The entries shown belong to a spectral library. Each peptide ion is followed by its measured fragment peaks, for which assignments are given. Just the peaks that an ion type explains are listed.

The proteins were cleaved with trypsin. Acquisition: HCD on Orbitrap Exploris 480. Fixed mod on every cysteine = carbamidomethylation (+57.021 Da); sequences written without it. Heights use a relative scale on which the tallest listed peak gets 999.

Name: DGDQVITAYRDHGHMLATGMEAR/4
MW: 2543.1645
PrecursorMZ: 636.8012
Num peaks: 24
101.071 404 immonium Q
102.055 430 immonium E
104.053 288 immonium M
110.071 435 immonium H
136.075 450 immonium Y
145.061 521 a2
173.055 842 b2
175.118 408 y1
246.154 624 y2
270.071 353 b3-H2O
288.082 761 b3
375.194 230 y3
398.128 325 b4-H2O
416.140 530 b4
563.259 538 y5
664.308 710 y6
677.324 444 y18+++
710.340 223 y19+++
735.346 999 y7
848.427 815 y8
908.411 230 y16++
958.939 394 y17++
979.468 519 y9
1015.501 276 y18++
Chance of being right: 99%

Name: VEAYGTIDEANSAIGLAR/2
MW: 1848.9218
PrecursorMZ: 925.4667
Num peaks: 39
102.055 25 immonium E
136.075 98 immonium Y
175.119 100 y1
201.087 26 internal EA
201.123 127 a2
207.111 48 internal AY-CO
215.138 24 internal TI
221.091 27 internal YG
229.118 433 b2
235.108 38 internal AY
246.156 149 y2
292.128 31 internal AYG
300.155 524 b3
304.130 32 internal YGT-H2O
322.138 34 internal YGT
359.238 36 y3
393.176 48 internal AYGT
416.261 329 y4
435.224 128 internal YGTI
529.346 113 y5
600.381 85 y6
603.276 174 b6-H2O
621.285 69 b6
687.417 105 y7
716.361 102 b7-H2O
775.894 40 y15++
801.460 252 y8
872.497 323 y9
916.470 49 parent-H2O++
1001.538 277 y10
1098.562 26 y11-H2O
1099.544 48 y11-NH3
1116.563 999 y11
1229.648 497 y12
1330.695 256 y13
1370.694 59 y14-NH3
1387.719 636 y14
1550.776 145 y15
1621.807 75 y16
Chance of being right: 99%

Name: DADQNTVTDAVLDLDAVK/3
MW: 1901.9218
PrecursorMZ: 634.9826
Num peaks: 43
101.071 32 immonium Q
129.102 69 y1-H2O
130.086 53 y1-NH3
143.118 69 internal AV-CO
147.113 139 y1
159.076 329 a2
171.112 59 internal AV
185.164 78 internal VL-CO
187.071 219 b2
189.087 32 internal TD-CO
198.086 60 internal NT-H2O
201.123 79 internal TV
213.160 33 internal VL
216.097 53 internal NT
217.081 194 internal TD
229.118 77 internal LD
244.092 51 internal DQ
246.181 55 y2
286.140 61 internal DAV
288.118 119 internal TDA
302.097 81 b3
317.217 79 y3
328.186 30 internal VLD
342.204 130 internal LDL
344.145 56 internal DLD
415.180 115 internal DLDA
430.157 38 b4
432.243 87 y4
544.195 66 b5
545.328 207 y5
645.247 184 b6
660.355 581 y6
744.311 148 b7
773.439 999 y7
828.340 33 b8-NH3
872.506 283 y8
942.383 35 b9-H2O
960.384 103 b9
1013.406 76 b10-H2O
1014.405 90 b10-NH3
1031.420 142 b10
1058.574 112 y10
1159.617 171 y11
Chance of being right: 99%